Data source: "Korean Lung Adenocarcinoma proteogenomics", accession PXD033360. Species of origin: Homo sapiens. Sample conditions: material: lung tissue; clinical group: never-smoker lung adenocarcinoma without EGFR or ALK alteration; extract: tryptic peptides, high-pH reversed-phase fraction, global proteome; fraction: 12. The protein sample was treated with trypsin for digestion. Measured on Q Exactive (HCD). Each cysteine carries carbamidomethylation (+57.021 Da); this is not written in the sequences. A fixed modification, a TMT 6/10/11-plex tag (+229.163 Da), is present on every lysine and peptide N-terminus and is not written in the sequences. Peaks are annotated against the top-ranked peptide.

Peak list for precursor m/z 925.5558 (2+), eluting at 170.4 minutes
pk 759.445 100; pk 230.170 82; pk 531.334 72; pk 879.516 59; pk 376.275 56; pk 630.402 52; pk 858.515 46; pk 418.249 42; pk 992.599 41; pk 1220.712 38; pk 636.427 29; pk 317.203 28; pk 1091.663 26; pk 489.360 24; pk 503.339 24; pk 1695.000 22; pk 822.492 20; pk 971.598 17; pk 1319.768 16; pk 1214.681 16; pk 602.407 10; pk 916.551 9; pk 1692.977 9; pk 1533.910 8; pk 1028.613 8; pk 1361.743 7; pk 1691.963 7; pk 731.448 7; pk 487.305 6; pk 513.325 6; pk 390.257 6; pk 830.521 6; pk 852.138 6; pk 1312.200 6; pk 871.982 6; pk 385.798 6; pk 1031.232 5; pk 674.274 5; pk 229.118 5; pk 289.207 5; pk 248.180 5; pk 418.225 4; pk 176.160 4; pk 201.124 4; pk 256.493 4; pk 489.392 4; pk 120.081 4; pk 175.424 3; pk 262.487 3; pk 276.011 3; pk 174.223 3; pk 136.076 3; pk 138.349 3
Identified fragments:
120.081 imm. F
201.124 internal VE-CO
229.118 internal VE
230.170 tag ion
289.207 a1
317.203 b1
376.275 y1
390.257 a2
418.249 b2
489.360 y2
503.339 a3
513.325 b3-H2O
531.334 b3
602.407 a4
630.402 b4
636.427 y3
731.448 a5
759.445 b5
822.492 y5
830.521 a6
858.515 b6
879.516 y6
916.551 precursor-H2O 2+
971.598 b7
992.599 y7
1028.613 b8
1091.663 y8
1214.681 b10
1220.712 y9
1319.768 y10
1361.743 b11
1533.910 y12
Candidate: STLVEVLGGEFLK
Certainty: 0.99
PTMs: only the fixed ones | Calculated mass: 1849.0966 Da | Precursor mass error: +0.2 ppm | Bonds covered: 11 of 12 | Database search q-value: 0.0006 | Protein: Importin subunit beta-1 (KPNB1, Q14974) | Species: Homo sapiens | Peptide ends: one end was not made by the enzyme